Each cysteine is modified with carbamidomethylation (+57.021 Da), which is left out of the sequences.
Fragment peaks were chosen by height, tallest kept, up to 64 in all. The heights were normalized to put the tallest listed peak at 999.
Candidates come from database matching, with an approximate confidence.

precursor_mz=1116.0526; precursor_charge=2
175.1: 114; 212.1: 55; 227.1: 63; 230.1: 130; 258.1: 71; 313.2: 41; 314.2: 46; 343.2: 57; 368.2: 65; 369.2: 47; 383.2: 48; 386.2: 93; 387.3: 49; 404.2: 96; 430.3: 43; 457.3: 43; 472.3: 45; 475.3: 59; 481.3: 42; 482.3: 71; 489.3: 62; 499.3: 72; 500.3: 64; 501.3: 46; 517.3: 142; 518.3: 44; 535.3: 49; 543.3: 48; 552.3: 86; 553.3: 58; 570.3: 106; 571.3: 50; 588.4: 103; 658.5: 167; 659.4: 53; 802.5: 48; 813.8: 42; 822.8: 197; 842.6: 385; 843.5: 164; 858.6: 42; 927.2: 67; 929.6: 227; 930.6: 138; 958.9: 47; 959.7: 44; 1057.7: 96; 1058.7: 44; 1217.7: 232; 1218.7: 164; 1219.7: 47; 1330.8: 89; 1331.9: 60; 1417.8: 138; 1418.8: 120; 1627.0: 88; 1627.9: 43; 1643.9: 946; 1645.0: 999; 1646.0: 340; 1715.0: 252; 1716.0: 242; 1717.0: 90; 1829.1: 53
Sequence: SSTQLAPESLCQSPSPSSLVR
Assignment confidence: 0.99
Mods: only the fixed ones | Chemical formula: C92H155N27O35S | Calculated monoisotopic mass: 2230.0900 Da | Intensity explained: 73% | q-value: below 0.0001 | Protein's organism: Toxoplasma gondii | Observed mass: 2230.091 Da | Stretches of unproven order: S1-Q4, P7-E8, P14-S15, P16-R21
Fragment assignments: 1645.0 -> y15 13C | 1643.9 -> y15 | 842.6 -> y8 | 1715.0 -> y16 | 1716.0 -> y16 13C | 1217.7 -> y11 | 929.6 -> y9 | 822.8 -> y15(2+) | 658.5 -> y6 | 843.5 -> y8 13C | 1218.7 -> y11 13C | 517.3 -> b5 | 930.6 -> y9 13C | 1417.8 -> y13 | 1418.8 -> y13 13C | 175.1 -> y1 or b2 | 570.3 -> b6-18 | 588.4 -> b6 | 404.2 -> b4 | 1057.7 -> y10 | 386.2 -> b4-18 | 1330.8 -> y12 | 499.3 -> b5-18 | 258.1 -> b3-18 | 489.3 -> a5 | 1331.9 -> y12 13C | 659.4 -> y6 13C | 543.3 -> y5-18 | 1058.7 -> y10 13C | 518.3 -> b5 13C | 457.3 -> y4-17

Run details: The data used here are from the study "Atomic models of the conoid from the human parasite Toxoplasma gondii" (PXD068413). The specimen is from Toxoplasma gondii. The proteins underwent trypsin digestion. The peptides were measured on Orbitrap Eclipse. Fragment masses are of low resolution, good to about 0.5 m/z.